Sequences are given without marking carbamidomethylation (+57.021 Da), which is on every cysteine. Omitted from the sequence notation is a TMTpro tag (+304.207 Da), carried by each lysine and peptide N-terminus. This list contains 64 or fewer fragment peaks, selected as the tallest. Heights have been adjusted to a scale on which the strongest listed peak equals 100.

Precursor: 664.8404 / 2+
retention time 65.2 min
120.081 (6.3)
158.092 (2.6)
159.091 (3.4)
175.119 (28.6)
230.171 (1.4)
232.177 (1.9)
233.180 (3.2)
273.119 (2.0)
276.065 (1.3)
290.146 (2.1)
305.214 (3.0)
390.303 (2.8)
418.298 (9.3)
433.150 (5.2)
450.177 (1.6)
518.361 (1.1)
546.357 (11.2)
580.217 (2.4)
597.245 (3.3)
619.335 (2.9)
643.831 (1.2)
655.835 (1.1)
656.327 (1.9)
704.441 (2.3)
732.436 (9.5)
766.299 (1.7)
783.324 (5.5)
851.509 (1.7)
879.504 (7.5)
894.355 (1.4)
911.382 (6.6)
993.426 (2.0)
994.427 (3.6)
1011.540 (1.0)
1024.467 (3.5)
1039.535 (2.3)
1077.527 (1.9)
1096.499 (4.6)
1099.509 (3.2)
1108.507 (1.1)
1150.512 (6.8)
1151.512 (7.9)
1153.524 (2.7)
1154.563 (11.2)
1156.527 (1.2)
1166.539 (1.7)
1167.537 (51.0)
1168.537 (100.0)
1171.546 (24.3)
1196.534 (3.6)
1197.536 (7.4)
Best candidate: LQWFCDR
Estimated probability: 99%
Mods: only the fixed ones
Error: -0.4 ppm
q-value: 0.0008
Precursor neutral mass: 1327.666 Da
Residues whose order the peaks leave open: none
Fragment assignments: 175.119 is y_1, 1154.563 is b_6, 546.357 is b_2, 732.436 is b_3, 418.298 is b_1, 879.504 is b_4, 911.382 is y_6, 120.081 is imm. F, 783.324 is y_5, 433.150 is y_3-NH3, 159.091 is imm. W, 597.245 is y_4, 305.214 is tag ion, 390.303 is a_1, 158.092 is y_1-NH3, 580.217 is y_4-NH3, 1039.535 is b_5, 704.441 is a_3, 290.146 is y_2, 273.119 is y_2-NH3, 656.327 is precursor-NH3^2, 851.509 is a_4, 766.299 is y_5-NH3, 450.177 is y_3, 894.355 is y_6-NH3, 655.835 is precursor-H2O^2, 518.361 is a_2, 1011.540 is a_5

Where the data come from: The sample was sourced from Mus musculus. The sample: extract: streptavidin-enriched biotinylated proteins; fraction: fraction 9. Proteins were subjected to digestion with trypsin. The experiment used HCD for fragmentation.